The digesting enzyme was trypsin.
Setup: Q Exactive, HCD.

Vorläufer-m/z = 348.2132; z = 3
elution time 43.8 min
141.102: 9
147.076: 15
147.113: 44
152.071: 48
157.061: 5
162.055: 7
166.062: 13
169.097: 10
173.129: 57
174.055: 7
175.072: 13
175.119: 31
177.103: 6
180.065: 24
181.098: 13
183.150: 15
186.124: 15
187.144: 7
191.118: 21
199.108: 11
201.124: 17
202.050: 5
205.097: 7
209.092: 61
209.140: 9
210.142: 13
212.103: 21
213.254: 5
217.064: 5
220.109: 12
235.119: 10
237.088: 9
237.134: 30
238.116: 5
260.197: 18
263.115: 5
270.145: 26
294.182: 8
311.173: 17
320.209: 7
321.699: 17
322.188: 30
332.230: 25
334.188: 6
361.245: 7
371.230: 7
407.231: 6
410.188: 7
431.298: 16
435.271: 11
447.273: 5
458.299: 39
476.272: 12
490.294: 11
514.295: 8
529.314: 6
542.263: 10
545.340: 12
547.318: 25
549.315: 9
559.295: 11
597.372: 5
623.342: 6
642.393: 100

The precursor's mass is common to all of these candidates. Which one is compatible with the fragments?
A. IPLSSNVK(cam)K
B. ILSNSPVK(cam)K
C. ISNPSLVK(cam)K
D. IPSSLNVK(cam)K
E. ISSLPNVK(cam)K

The peptide is ISSLPNVK(cam)K (E).

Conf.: good
Peak identities: 147.113 y1; 332.230 y2; 431.298 y3; 545.340 y4; 642.393 y5; 321.699 y5++; 201.124 b2; 270.145 b3-H2O; 173.129 a2; 311.173 PNV internal